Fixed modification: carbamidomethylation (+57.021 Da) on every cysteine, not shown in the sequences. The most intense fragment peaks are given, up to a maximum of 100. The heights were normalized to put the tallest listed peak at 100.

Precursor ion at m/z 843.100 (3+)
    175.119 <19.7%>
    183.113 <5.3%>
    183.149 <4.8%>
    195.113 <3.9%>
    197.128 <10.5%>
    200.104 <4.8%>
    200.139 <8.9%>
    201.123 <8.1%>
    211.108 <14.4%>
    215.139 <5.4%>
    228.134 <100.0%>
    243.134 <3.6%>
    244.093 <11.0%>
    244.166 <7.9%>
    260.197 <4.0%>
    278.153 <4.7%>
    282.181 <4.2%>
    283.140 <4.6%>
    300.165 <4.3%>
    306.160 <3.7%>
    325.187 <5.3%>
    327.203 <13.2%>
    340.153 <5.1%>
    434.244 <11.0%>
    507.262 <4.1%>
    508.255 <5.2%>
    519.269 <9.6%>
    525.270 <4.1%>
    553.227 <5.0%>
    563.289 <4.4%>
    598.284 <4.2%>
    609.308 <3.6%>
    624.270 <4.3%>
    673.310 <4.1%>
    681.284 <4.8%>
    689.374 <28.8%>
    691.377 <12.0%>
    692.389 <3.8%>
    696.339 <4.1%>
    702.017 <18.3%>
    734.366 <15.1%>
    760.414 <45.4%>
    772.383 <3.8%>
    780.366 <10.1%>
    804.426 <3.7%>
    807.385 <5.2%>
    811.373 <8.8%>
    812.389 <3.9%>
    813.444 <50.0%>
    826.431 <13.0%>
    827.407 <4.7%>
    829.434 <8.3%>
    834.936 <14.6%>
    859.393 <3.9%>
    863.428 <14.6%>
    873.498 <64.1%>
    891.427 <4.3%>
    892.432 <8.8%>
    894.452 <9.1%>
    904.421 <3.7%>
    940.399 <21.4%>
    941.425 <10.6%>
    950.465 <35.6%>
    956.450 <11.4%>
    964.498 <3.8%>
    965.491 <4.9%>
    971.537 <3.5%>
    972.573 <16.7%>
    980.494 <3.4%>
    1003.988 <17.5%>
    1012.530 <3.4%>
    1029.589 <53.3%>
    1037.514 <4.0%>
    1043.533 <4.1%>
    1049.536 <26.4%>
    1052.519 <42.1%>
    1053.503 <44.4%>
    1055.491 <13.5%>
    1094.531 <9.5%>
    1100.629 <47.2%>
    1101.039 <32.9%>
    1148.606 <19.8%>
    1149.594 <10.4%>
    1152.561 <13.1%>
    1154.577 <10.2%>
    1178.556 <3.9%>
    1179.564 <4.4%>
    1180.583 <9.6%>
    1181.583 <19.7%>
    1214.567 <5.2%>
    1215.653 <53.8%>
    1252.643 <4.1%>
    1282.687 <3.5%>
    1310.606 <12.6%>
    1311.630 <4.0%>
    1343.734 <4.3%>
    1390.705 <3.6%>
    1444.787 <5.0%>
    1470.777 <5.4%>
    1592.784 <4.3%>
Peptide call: INVPPPSVMSDEIVVSGDKEGVMK
Estimated probability: 0.99
Lower-ranked matches: nothing close
Mods: none | Chemical formula: C109H183N27O37S2 | Theoretical neutral mass: 2526.2710 Da | Matched intensity: 30% | Cleavages seen: 14 of 23 | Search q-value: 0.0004 | From protein: K Homology domain-containing protein (DPMN_129122, A0A9D4H8G3) | Residues: 178-201 | Stretches of unproven order: I1-N2, P6-M9, S10-D11, E12-I13, G17-D18, G21-V22, M23-K24
Peak annotations: 228.134 = b2, 1052.519 = y20^2+, 950.465 = y9, 1101.039 = y21^2+, 1049.536 = y10, 1148.606 = y11, 1003.988 = y19^2+, 734.366 = y21^3+, 863.428 = y8, 211.108 = b2-17, 327.203 = b3, 691.377 = y6, 434.244 = y4, 200.139 = a2, 278.153 = y2, 563.289 = y5, 1592.784 = y15, 525.270 = y10^2+, 1390.705 = y13, 609.308 = PPPSVM internal

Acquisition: This one is from Dreissena polymorpha. Digestion: trypsin. The measurements were made on Q Exactive.